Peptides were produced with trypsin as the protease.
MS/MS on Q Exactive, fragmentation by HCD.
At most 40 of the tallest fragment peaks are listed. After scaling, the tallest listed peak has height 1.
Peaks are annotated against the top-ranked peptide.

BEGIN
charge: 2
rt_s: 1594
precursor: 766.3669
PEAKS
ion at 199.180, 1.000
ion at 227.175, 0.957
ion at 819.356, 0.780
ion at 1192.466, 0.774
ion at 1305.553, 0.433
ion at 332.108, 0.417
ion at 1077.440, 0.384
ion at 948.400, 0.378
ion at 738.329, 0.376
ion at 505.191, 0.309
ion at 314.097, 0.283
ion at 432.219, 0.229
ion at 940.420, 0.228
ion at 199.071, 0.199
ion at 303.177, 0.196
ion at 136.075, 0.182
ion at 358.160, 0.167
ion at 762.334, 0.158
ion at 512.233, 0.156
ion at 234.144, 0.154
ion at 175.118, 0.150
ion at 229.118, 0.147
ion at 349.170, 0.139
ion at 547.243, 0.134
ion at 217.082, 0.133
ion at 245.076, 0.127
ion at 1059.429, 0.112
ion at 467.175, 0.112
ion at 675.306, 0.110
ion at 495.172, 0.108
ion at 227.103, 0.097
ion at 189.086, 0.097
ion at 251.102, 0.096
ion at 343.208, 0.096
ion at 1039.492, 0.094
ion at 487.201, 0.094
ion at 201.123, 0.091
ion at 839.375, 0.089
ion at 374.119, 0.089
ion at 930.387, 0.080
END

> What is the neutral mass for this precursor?
1530.719 Da. Working: subtract the proton mass 1.00728 from the m/z, then multiply by 2.

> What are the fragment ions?
| m/z | ion |
|---|---|
| 175.118 | y1 |
| 303.177 | y2 |
| 432.219 | y3 |
| 547.243 | y4 |
| 675.306 | y5 |
| 762.334 | y6 |
| 819.356 | y7 |
| 948.400 | y8 |
| 1077.440 | y9 |
| 1192.466 | y10 |
| 1305.553 | y11 |
| 227.175 | b2 |
| 930.387 | y8-H2O |
| 1059.429 | y9-H2O |
| 199.180 | a2 |
| 201.123 | internal ID-CO |
| 217.082 | internal DE-CO |
| 229.118 | internal ID |
| 245.076 | internal DE |
| 358.160 | internal IDE |
| 374.119 | internal DEE |
| 487.201 | internal IDEE |

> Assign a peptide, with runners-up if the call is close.
LLIDEEGSQDEQR (0.99)

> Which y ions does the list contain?
y1, y2, y3, y4, y5, y6, y7, y8, y9, y10 and y11.

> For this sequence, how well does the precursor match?
A theoretical m/z of 766.3654 puts the error at +2.0 ppm.

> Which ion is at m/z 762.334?
The peak at m/z 762.334 comes from y6, that is, the last 6 residues (SQDEQR), charge 1+.

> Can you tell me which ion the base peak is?
The peak at m/z 199.180 comes from a2, that is, the first 2 residues (LL), charge 1+, minus CO.